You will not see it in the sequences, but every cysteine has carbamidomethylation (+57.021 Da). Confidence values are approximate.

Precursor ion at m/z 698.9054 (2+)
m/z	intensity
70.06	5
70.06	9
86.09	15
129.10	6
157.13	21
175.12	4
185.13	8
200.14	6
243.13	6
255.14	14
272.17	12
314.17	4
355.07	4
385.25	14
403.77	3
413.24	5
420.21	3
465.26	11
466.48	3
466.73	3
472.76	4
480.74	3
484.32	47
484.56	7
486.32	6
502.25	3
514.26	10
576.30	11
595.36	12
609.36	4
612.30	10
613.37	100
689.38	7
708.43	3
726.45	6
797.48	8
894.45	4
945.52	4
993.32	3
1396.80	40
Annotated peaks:
576.30 y5+
689.38 y6+
413.24 b4+
609.36 b6+
708.43 b7+
502.25 y4-NH3+
1396.80 precursor+
Possible peptides:
1. TPITPVVIGDEKK [90%]
PTMs: none
Mass error: -0.8 ppm
Intensity explained: 16%
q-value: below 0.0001
Observed mass: 1395.796 Da
Residues the ladder does not order: T1-T4, P5-V6, G9-K13

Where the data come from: The sample was sourced from Cuniculiplasma divulgatum. Sample details: strain: S5 (JCM 30642T); material: cells; medium: modified DSMZ medium 88. Protein digestion was performed with trypsin.